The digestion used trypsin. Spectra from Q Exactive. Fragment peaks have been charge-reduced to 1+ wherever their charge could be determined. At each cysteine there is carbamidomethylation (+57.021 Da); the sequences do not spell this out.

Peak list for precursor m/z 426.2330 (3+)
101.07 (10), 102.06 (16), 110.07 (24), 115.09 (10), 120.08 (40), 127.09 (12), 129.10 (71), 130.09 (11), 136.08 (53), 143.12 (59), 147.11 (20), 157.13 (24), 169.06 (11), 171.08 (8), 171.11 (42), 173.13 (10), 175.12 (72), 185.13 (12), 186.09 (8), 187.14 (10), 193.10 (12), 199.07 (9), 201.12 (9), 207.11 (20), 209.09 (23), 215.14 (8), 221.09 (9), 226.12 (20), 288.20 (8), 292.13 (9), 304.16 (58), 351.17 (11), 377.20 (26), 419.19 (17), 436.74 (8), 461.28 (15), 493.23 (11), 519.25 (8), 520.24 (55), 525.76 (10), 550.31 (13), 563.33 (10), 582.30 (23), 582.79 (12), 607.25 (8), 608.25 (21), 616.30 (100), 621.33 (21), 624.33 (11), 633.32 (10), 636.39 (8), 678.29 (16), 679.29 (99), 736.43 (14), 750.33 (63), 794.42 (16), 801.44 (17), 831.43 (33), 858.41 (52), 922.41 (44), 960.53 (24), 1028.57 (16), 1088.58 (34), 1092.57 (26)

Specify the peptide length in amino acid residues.
Residue count: 11.

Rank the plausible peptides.
IAGYATHIM(+15.99)KR
Match confidence: 99%

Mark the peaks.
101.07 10 ?
102.06 16 ?
110.07 24 immonium H
115.09 10 ?
120.08 40 ?
127.09 12 ?
129.10 71 ?
130.09 11 ?
136.08 53 immonium Y
143.12 59 ?
147.11 20 ?
157.13 24 a2
169.06 11 ?
171.08 8 ?
171.11 42 ?
173.13 10 ?
175.12 72 y1
185.13 12 b2
186.09 8 ?
187.14 10 ?
193.10 12 ?
199.07 9 ?
201.12 9 ?
207.11 20 ?
209.09 23 ?
215.14 8 ?
221.09 9 ?
226.12 20 ?
288.20 8 ?
292.13 9 ?
304.16 58 ?
351.17 11 ?
377.20 26 ?
419.19 17 ?
436.74 8 y7^2
461.28 15 ?
493.23 11 ?
519.25 8 ?
520.24 55 ?
525.76 10 ?
550.31 13 ?
563.33 10 y4
582.30 23 y10^2
582.79 12 ?
607.25 8 ?
608.25 21 ?
616.30 100 ?
621.33 21 ?
624.33 11 ?
633.32 10 ?
636.39 8 y5-64
678.29 16 ?
679.29 99 ?
736.43 14 ?
750.33 63 ?
794.42 16 ?
801.44 17 y6
831.43 33 ?
858.41 52 ?
922.41 44 ?
960.53 24 ?
1028.57 16 y9-64
1088.58 34 ?
1092.57 26 y9

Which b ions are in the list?
b2.

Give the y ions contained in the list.
y1, y4, y6, y7, y9 and y10.